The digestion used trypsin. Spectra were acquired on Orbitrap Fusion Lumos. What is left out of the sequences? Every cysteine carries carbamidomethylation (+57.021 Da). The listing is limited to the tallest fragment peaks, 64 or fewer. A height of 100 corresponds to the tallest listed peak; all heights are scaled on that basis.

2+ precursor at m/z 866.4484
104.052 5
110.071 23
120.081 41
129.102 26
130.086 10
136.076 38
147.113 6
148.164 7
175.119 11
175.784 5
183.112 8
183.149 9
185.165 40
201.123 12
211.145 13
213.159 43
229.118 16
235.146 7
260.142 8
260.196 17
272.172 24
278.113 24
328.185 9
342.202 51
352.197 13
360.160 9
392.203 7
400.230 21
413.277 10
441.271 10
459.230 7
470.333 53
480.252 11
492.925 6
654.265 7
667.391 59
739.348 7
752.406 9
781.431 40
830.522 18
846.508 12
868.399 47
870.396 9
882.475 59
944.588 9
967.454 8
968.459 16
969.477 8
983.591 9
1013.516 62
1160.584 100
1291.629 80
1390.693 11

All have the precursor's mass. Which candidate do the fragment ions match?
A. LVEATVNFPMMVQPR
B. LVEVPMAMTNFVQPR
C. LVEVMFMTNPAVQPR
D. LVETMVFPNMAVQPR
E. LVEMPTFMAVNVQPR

Selected: C, LVEVMFMTNPAVQPR. b and y ions matched in the spectrum: 6 for A, 8 for B, 13 for C, 6 for D and 6 for E.

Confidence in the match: confident
Ions assigned: 175.119 [y1]; 272.172 [y2]; 400.230 [y3]; 667.391 [y6]; 781.431 [y7]; 882.475 [y8]; 1013.516 [y9]; 1160.584 [y10]; 1291.629 [y11]; 1390.693 [y12]; 213.159 [b2]; 342.202 [b3]; 441.271 [b4]; 185.165 [a2]; 413.277 [a4]; 201.123 [int(VE-CO)]; 229.118 [int(VE)]; 328.185 [int(VEV)]; 360.160 [int(EVM)]; 459.230 [int(VEVM)]; 104.052 [immonium M]; 120.081 [immonium F]